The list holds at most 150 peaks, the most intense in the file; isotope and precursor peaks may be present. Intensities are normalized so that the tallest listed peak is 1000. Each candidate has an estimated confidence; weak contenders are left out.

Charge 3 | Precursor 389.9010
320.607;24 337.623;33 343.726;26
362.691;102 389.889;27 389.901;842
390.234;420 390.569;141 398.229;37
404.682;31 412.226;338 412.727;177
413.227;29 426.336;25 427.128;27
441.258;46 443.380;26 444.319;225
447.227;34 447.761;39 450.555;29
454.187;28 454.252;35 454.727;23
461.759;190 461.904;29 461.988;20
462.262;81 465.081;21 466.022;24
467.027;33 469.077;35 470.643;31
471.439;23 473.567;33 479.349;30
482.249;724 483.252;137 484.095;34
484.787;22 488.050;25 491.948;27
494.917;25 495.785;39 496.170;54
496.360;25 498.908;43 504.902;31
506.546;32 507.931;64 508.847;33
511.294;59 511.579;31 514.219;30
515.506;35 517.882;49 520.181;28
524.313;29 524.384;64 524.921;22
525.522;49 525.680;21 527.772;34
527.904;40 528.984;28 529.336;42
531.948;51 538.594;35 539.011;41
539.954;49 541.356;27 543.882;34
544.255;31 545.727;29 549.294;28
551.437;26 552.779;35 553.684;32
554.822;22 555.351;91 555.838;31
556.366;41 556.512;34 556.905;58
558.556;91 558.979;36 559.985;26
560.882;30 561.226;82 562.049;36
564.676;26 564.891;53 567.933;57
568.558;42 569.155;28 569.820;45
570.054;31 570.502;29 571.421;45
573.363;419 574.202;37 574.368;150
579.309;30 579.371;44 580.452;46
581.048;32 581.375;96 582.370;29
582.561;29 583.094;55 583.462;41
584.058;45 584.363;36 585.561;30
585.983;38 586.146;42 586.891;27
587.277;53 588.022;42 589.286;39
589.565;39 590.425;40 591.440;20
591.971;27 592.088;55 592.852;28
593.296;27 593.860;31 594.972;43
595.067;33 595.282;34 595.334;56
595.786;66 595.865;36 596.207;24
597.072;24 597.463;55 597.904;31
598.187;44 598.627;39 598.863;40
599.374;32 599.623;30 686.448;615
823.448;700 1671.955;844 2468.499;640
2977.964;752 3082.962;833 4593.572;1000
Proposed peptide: RTSHIEVVVK (0.99)
PTMs: none
Elemental formula: C51H90N16O15
Calculated mass: 1166.6772 Da
Precursor error: +3.4 ppm
Matched intensity: 39%
Bond coverage: 6 of 9
Precursor neutral mass: 1166.681 Da
Fragment annotation: 444.319 y4, 573.363 y5, 686.448 y6, 343.726 y6(2+), 482.249 b4, 595.334 b5, 362.691 b6(2+), 823.448 b7, 412.226 b7(2+), 461.759 b8(2+), 511.294 b9(2+), 555.351 y5-H2O, 454.252 a4, 389.901 prec(3+), 390.234 prec(3+) iso1, 390.569 prec(3+) iso2, 412.727 b7(2+) iso1, 413.227 b7(2+) iso2, 462.262 b8(2+) iso1, 483.252 b4 iso1, 574.368 y5 iso1

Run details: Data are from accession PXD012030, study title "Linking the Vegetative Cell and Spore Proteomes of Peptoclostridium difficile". The sample is from Clostridioides difficile 630. Recorded for this sample: strain: 630; method: 15N metabolic labelling; ZIC-HILIC fractionation; nanoLC FT-ICR MS/MS. Digestion: trypsin.